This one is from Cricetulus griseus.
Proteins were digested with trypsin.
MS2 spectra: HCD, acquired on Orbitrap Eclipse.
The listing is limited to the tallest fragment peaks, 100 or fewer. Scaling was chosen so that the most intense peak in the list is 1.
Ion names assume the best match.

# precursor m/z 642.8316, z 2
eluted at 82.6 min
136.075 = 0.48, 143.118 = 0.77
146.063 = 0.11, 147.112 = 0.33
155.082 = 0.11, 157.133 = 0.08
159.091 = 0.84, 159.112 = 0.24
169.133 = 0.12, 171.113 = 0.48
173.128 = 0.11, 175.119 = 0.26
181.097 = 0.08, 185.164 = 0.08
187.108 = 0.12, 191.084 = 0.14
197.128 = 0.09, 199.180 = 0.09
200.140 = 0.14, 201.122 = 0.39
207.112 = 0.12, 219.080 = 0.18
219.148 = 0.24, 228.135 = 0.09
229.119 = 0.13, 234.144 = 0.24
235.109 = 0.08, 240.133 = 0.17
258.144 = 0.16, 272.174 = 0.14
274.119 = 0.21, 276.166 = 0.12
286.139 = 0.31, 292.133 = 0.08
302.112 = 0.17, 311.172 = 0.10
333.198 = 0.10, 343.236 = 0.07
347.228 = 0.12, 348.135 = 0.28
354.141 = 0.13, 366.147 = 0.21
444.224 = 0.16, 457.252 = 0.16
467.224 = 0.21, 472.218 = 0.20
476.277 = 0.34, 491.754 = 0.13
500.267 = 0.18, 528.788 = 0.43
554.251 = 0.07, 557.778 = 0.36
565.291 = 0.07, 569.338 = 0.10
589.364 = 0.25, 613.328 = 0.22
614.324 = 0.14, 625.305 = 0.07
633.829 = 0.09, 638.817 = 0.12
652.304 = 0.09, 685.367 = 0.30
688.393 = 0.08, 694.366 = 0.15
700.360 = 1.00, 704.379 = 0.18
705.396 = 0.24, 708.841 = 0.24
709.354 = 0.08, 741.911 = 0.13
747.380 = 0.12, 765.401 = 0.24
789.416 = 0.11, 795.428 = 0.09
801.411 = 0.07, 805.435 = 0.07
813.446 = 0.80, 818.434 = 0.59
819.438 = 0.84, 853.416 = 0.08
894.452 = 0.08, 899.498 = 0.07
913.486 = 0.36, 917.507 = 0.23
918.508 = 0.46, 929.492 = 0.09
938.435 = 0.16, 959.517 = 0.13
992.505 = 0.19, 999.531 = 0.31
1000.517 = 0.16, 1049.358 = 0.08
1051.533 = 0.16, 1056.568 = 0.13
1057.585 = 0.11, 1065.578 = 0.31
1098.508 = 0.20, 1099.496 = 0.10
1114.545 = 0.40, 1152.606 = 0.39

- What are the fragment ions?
  143.12 [a2], 147.11 [y1], 159.09 [imm. W], 171.11 [b2], 234.14 [y2], 258.14 [a3], 286.14 [b3], 347.23 [y3], 354.14 [internal SHE], 444.22 [a4], 467.22 [internal LSHE], 472.22 [b4], 491.75 [y8-NH3 2+], 500.27 [y8 2+], 557.78 [y9 2+], 613.33 [y5], 614.32 [y10 2+], 633.83 [precursor-H2O 2+], 700.36 [y6], 795.43 [y7-H2O], 813.45 [y7], 938.44 [b8], 999.53 [y8], 1114.55 [y9]

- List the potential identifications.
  {"GLDWLSHELSK": "confident"}

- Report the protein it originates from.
  ADP-ribosylation factor (Arf5, A0A8C2NC96), residues 169 to 179 (other genes whose proteins hold it: 1).

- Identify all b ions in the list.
  b2, b3, b4 and b8.

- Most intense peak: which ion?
  Assignment for m/z 700.360: y6, i.e. the last 6 residues (SHELSK), charge 1+.

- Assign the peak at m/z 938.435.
  Identity of m/z 938.435: b8 - the first 8 residues (GLDWLSHE), charge 1+.